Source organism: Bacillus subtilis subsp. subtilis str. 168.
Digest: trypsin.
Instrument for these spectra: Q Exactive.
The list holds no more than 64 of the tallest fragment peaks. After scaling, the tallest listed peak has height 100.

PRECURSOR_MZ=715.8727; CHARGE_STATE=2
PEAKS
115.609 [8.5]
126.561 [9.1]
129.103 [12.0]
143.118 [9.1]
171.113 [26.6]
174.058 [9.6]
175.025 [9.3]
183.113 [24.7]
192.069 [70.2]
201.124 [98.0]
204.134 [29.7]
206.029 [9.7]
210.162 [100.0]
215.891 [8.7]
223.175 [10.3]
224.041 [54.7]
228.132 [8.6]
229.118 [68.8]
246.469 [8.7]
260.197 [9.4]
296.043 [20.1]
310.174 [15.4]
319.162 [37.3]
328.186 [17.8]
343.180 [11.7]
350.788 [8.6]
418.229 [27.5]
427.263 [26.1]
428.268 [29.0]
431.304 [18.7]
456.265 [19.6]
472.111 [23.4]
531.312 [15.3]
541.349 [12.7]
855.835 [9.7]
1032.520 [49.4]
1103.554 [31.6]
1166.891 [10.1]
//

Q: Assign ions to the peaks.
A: {"y2 +GK": 204.134, "y3 +N[Deamidated]": 319.162, "y4 +V": 418.229, "y5 +I": 531.312, "y10": 1032.520, "y11 +A": 1103.554, "b2 +EV": 229.118, "b3 +V": 328.186, "y1-H2O": 129.103, "b3-H2O": 310.174, "a2": 201.124, "VA-CO internal": 143.118, "VA internal": 171.113, "VAG internal": 228.132}

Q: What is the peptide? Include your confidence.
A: EVVAGEDSLIVN[Deamidated]GK
Certainty: 0.99
Not ruled out: none found

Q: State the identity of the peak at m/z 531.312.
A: The peak at m/z 531.312 belongs to y5, i.e. the last 5 residues (IVNGK), charge 1+.

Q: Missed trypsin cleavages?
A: No.